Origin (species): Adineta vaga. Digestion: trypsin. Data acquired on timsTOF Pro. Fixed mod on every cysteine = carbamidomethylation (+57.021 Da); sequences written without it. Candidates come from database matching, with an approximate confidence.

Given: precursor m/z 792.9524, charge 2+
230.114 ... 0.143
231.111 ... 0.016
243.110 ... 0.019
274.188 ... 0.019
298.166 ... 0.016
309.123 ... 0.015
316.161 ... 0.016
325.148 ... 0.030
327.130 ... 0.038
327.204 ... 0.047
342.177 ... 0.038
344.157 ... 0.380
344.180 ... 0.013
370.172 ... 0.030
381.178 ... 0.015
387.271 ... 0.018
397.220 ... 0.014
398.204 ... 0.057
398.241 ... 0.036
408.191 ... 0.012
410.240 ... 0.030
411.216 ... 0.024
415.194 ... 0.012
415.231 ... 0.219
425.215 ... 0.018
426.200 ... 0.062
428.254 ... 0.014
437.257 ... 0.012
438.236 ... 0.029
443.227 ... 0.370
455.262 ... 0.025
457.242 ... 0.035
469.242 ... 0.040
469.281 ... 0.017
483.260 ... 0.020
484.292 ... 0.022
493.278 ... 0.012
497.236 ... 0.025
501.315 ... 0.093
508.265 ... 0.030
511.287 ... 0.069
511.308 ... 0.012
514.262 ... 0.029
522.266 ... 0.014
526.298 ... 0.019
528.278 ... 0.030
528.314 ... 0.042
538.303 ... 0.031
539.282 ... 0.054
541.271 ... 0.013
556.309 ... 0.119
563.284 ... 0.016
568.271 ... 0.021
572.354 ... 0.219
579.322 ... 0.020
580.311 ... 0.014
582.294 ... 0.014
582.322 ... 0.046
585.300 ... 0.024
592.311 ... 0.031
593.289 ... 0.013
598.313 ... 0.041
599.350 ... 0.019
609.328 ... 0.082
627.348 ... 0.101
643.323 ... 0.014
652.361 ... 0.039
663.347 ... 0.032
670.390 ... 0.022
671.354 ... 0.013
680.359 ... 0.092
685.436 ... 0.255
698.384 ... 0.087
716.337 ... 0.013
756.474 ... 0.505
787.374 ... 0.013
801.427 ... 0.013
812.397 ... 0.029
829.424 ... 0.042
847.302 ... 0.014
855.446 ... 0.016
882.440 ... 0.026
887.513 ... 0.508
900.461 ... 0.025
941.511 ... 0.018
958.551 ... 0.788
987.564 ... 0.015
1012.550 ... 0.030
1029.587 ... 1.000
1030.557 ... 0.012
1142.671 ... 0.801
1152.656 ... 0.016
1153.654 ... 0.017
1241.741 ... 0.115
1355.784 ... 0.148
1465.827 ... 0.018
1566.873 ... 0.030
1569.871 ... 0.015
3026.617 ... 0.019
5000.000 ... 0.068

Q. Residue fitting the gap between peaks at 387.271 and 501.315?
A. The gap is 114.044, which matches asparagine (N), residue mass 114.043.

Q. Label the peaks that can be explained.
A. 274.188 = y2 | 387.271 = y3 | 501.315 = y4 | 572.354 = y5 | 685.436 = y6 | 756.474 = y7 | 887.513 = y8 | 958.551 = y9 | 1029.587 = y10 | 1142.671 = y11 | 1241.741 = y12 | 1355.784 = y13 | 230.114 = b2 | 344.157 = b3 | 443.227 = b4 | 556.309 = b5 | 627.348 = b6 | 698.384 = b7 | 829.424 = b8 | 900.461 = b9 | 484.292 = y4-17 | 327.130 = b3-17 | 425.215 = b4-18 | 426.200 = b4-17 | 538.303 = b5-18 | 539.282 = b5-17 | 812.397 = b8-17 | 316.161 = a3 | 415.231 = a4 | 528.314 = a5 | 599.350 = a6 | 670.390 = a7 | 801.427 = a8 | 243.110 = QN internal | 327.204 = NVL internal | 342.177 = QNV internal | 398.241 = NVLA internal | 455.262 = QNVL internal

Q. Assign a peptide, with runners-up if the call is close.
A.
1) TQNVLAAMAIANIVR (0.99)

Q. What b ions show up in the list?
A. b2, b3, b4, b5, b6, b7, b8 and b9.

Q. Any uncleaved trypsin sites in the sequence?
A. Zero missed sites.

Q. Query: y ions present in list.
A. y2, y3, y4, y5, y6, y7, y8, y9, y10, y11, y12 and y13.